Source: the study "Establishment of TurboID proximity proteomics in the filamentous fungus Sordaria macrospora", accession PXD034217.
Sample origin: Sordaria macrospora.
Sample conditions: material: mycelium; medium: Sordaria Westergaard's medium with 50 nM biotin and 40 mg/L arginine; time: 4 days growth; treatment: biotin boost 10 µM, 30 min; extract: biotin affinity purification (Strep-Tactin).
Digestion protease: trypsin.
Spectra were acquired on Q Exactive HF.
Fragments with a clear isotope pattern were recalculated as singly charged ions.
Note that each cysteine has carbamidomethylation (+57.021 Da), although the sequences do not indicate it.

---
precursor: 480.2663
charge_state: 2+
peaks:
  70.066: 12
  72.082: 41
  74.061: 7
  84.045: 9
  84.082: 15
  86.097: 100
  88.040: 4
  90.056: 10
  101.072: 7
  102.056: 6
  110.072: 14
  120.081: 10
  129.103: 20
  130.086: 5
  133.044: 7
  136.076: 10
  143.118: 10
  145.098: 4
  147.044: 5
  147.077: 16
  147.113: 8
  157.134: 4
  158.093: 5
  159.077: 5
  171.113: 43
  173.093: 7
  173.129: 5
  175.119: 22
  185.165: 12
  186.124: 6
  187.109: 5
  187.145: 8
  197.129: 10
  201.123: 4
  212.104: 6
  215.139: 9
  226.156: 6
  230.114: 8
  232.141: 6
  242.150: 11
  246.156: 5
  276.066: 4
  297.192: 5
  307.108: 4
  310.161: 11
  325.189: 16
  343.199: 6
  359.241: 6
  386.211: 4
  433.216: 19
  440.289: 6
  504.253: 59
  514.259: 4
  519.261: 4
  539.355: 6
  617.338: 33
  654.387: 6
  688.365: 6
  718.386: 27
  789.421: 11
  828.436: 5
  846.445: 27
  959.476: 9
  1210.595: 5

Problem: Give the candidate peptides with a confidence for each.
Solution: {"LGATLANSGR": 0.99}

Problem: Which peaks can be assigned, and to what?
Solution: imm(L/I) at 86.097, y5 at 504.253, b2 at 171.113, y6 at 617.338, y7 at 718.386, y9 at 846.445, y1 at 175.119, y4 at 433.216, b4-H2O at 325.189, b3 at 242.150, y8 at 789.421, int(TL-H2O) at 197.129, a2 at 143.118, int(TL) at 215.139, int(TL-CO) at 187.145, int(GAT) at 230.114, int(AT) at 173.093, imm(T) at 74.061, y2 at 232.141, b4 at 343.199, int(GAT-H2O) at 212.104, y9-H2O at 828.436, y1-NH3 at 158.093, y8-H2O^2+ at 386.211, int(AT-CO) at 145.098

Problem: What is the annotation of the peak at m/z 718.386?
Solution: mz=718.386; ion=y7; description=the last 7 residues (TLANSGR), charge 1+

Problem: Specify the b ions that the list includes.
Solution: b2, b3 and b4.

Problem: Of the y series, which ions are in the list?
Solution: y1, y2, y4, y5, y6, y7, y8 and y9.

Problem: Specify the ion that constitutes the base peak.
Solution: The peak at m/z 86.097 is assigned to imm(L/I), which represents the immonium ion of leucine or isoleucine.